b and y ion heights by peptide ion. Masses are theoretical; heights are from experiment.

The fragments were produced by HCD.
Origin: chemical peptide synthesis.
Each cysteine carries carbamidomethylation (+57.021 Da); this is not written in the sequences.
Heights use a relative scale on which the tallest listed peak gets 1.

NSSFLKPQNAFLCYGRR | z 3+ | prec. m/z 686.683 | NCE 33
175.119 | 0.11 = y1
202.082 | 0.16 = b2
289.114 | 0.04 = b3
436.183 | 0.02 = b4
486.248 | 0.01 = y7^2
521.766 | 0.02 = y8^2
551.305 | 0.01 = y4
578.788 | 0.02 = y9^2
642.817 | 0.04 = y10^2
691.343 | 1.00 = y11^2
711.336 | 0.02 = y5
755.391 | 0.25 = y12^2
811.933 | 0.22 = y13^2
824.420 | 0.01 = y6
885.467 | 0.14 = y14^2
928.983 | 0.15 = y15^2
971.488 | 0.01 = y7
972.499 | 0.03 = y16^2
1381.679 | 0.02 = y11

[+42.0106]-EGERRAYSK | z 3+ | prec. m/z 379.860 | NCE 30
147.113 | 0.35 = y1
229.082 | 0.06 = b2
234.145 | 0.13 = y2
335.667 | 0.19 = b5^2
371.186 | 0.20 = b6^2
390.727 | 0.39 = y6^2
397.208 | 0.14 = y3
452.717 | 0.42 = b7^2
483.759 | 0.60 = y8^2
496.233 | 1.00 = b8^2

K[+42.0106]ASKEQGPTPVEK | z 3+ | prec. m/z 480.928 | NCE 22
147.113 | 0.13 = y1
236.642 | 0.02 = y4^2
242.150 | 0.20 = b2
276.155 | 0.06 = y2
293.663 | 0.02 = b5^2
329.182 | 0.03 = b3
335.692 | 0.24 = y6^2
357.693 | 0.16 = b6^2
364.203 | 0.11 = y7^2
386.203 | 0.16 = b7^2
428.232 | 0.03 = y8^2
434.730 | 0.04 = b8^2
472.277 | 0.24 = y4
485.254 | 0.13 = b9^2
533.780 | 0.02 = b10^2
556.801 | 0.05 = y10^2
573.324 | 0.06 = y5
583.314 | 0.09 = b11^2
586.320 | 0.28 = b5
600.317 | 1.00 = y11^2
635.836 | 0.39 = y12^2
647.836 | 0.09 = b12^2
670.377 | 0.24 = y6
714.378 | 0.12 = b6
727.398 | 0.24 = y7
771.400 | 0.10 = b7
969.500 | 0.04 = b9

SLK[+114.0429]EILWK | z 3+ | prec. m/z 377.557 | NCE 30
147.113 | 0.59 = y1
201.123 | 0.37 = b2
222.134 | 0.05 = b3^2
223.642 | 0.03 = y3^2
333.192 | 1.00 = y2
443.261 | 0.19 = b3
446.276 | 0.69 = y3
465.774 | 0.06 = y6^2
559.360 | 0.29 = y4
572.304 | 0.13 = b4
685.388 | 0.03 = b5
688.403 | 0.33 = y5

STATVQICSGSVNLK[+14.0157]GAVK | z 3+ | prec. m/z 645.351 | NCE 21
189.087 | 0.21 = b2
260.124 | 0.04 = b3
361.172 | 0.11 = b4
460.240 | 0.09 = b5
493.803 | 0.01 = y10^2
537.319 | 0.03 = y11^2
588.299 | 0.06 = b6
617.335 | 0.29 = y12^2
673.877 | 0.38 = y13^2
701.383 | 0.01 = b7
737.906 | 1.00 = y14^2
787.440 | 0.52 = y15^2
837.964 | 0.59 = y16^2
873.483 | 0.87 = y17^2

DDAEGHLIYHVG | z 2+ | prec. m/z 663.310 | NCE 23
175.108 | 0.06 = y2
231.061 | 0.04 = b2
302.098 | 0.07 = b3
312.167 | 0.13 = y3
419.732 | 0.03 = y7^2
431.141 | 0.04 = b4
448.243 | 0.06 = y8^2
475.230 | 0.12 = y4
488.162 | 0.02 = b5
512.764 | 0.05 = y9^2
548.283 | 0.25 = y10^2
576.259 | 1.00 = b10^2
605.796 | 0.10 = y11^2
625.221 | 0.09 = b6
625.794 | 0.65 = b11^2
701.398 | 0.08 = y6
738.305 | 0.10 = b7
838.457 | 0.04 = y7
851.389 | 0.11 = b8
895.478 | 0.09 = y8
1014.453 | 0.14 = b9
1024.521 | 0.02 = y9
1151.512 | 0.06 = b10

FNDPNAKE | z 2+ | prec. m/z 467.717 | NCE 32
148.060 | 0.15 = y1
262.119 | 0.31 = b2
276.155 | 0.27 = y2
279.648 | 0.04 = y5^2
347.193 | 0.18 = y3
377.146 | 0.15 = b3
461.235 | 0.12 = y4
474.198 | 0.01 = b4
558.288 | 1.00 = y5
659.278 | 0.03 = b6
673.315 | 0.25 = y6
787.358 | 0.22 = y7

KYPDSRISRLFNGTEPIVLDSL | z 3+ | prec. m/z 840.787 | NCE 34
132.102 | 0.37 = y1
219.134 | 1.00 = y2
292.166 | 0.16 = b2
334.161 | 0.13 = y3
447.245 | 0.07 = y4
504.245 | 0.10 = b4
546.313 | 0.04 = y5
552.301 | 0.02 = b9^2
608.844 | 0.01 = b10^2
682.378 | 0.05 = b11^2
739.399 | 0.03 = b12^2
747.378 | 0.02 = b6
756.450 | 0.02 = y7
767.910 | 0.02 = b13^2
818.434 | 0.04 = b14^2
860.462 | 0.03 = b7
882.955 | 0.67 = b15^2
931.481 | 0.14 = b16^2
988.023 | 0.77 = b17^2
1009.057 | 0.05 = y18^2
1037.558 | 0.43 = b18^2
1094.100 | 0.10 = b19^2
1103.596 | 0.02 = b9
1115.097 | 0.07 = y20^2
1151.613 | 0.21 = b20^2
1196.629 | 0.02 = y21^2